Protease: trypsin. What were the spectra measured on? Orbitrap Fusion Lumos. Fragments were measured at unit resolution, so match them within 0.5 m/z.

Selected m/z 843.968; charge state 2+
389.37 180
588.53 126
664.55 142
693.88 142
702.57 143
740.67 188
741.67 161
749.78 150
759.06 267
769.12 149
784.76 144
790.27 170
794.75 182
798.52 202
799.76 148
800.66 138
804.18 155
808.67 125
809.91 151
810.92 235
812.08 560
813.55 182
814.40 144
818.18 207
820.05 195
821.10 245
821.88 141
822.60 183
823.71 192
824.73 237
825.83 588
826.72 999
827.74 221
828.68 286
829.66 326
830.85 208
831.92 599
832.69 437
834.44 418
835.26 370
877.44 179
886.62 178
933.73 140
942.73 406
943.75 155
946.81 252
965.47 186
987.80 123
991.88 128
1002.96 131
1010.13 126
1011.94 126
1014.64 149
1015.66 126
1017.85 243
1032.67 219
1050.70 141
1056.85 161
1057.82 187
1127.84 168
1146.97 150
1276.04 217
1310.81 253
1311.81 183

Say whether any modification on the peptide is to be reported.
No, nothing to report.

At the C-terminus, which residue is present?
Lysine, i.e. K.

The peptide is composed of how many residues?
Number of residues: 16.

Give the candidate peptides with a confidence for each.
VAIQEEASSAIDVVKK
Confidence in the match: 99%

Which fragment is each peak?
588.53 y5 | 946.81 y9 | 1017.85 y10 | 1146.97 y11 | 1276.04 y12 | 702.57 y13²⁺ | 794.75 y15²⁺ | 828.68 b8

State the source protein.
GST N-terminal domain-containing protein (SELMODRAFT_131933, D8T4R1), residues 33 to 48 (shared; other genes: 1).

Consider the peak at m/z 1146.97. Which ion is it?
mz=1146.97; ion=y11; description=the last 11 residues (EASSAIDVVKK), charge 1+

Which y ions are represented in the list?
y5, y9, y10, y11, y12, y13 and y15.